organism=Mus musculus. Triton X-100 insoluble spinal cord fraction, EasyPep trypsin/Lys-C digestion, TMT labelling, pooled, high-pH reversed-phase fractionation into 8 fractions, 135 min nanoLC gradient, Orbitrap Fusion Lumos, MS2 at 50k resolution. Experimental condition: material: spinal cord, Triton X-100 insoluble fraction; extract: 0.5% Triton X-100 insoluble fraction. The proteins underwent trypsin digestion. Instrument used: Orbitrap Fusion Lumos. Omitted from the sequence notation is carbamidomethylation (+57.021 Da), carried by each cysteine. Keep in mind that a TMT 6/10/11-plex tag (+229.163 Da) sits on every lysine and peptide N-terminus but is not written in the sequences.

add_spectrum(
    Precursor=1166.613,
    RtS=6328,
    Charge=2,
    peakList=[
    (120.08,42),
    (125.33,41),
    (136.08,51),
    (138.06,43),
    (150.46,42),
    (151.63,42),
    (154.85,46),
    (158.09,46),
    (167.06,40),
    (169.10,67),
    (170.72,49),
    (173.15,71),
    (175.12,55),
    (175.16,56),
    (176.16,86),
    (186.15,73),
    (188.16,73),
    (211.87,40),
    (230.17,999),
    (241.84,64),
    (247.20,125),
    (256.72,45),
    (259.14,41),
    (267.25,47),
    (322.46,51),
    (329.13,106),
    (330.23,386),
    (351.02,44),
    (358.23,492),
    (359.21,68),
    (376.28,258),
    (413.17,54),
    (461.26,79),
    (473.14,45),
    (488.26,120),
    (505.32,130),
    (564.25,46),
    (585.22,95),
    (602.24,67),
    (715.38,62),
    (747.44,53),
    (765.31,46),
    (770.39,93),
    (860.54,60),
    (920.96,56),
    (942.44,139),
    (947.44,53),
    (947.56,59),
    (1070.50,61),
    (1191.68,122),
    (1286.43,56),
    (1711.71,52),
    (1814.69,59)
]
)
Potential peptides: {"QPAEDGDQAPFSLLEEK": "99%"}
Molecular formula: C97[13C]8H164N22[15N]2O35
Matched intensity: 57%
Bonds covered: 10 of 16
Protein: Coronin-2A (Coro2a, Q8C0P5)
Protein positions: 432-448
Species: Mus musculus
Measured neutral mass: 2331.211 Da
Residues whose order the peaks leave open: P2-D5, G6-D7, P10-F11, L14-E15
Peak labels: [(376.28, "y1"), (505.32, "y2"), (747.44, "y4"), (860.54, "y5"), (947.56, "y6"), (1191.68, "y8"), (358.23, "b1"), (770.39, "b5"), (942.44, "b7"), (1070.50, "b8"), (330.23, "a1"), (413.17, "int(PAED)"), (585.22, "int(PAEDGD)"), (120.08, "imm(F)"), (230.17, "cleaved tag")]